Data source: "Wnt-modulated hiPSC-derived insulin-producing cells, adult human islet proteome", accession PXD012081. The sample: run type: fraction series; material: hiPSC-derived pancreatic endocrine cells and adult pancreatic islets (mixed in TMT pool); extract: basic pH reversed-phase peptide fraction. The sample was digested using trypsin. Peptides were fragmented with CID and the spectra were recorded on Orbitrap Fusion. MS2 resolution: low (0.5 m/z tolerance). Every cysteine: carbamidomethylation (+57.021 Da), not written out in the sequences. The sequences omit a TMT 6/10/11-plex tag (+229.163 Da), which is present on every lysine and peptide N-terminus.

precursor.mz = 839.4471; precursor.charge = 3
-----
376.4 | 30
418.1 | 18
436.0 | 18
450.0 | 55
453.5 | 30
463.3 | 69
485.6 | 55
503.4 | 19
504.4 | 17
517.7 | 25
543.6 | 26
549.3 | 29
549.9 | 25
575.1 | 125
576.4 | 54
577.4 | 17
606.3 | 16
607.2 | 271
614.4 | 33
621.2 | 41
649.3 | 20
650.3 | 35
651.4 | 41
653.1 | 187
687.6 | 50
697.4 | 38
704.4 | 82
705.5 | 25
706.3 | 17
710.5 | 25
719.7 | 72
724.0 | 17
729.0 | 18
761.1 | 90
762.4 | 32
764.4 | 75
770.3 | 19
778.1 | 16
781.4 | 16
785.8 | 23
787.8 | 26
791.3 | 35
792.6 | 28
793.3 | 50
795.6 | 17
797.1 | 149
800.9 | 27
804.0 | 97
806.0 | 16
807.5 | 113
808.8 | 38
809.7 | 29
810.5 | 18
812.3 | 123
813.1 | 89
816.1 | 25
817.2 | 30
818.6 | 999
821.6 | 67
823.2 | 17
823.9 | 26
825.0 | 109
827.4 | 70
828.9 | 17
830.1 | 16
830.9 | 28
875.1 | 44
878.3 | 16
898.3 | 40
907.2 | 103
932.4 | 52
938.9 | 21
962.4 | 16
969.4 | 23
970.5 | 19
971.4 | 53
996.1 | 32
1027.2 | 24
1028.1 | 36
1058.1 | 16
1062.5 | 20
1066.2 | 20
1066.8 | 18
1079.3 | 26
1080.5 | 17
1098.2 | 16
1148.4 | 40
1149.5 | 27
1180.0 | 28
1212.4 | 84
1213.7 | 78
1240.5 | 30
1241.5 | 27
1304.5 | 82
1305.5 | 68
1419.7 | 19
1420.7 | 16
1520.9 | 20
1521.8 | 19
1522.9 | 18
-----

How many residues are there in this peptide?
18 residues long.

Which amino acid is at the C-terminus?
K, lysine.

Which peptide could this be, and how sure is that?
SILAM(ox)HAQDPQM(ox)LDQLSK - confident

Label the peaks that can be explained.
376.4  y1
463.3  y2
576.4  y3
704.4  y4
932.4  y6
1304.5  y9
653.1  y9++
614.4  b4
761.1  b5
969.4  b7
1212.4  b9
607.2  b9++
907.2  b14++
577.4  y3 isotope
705.5  y4 isotope
1305.5  y9 isotope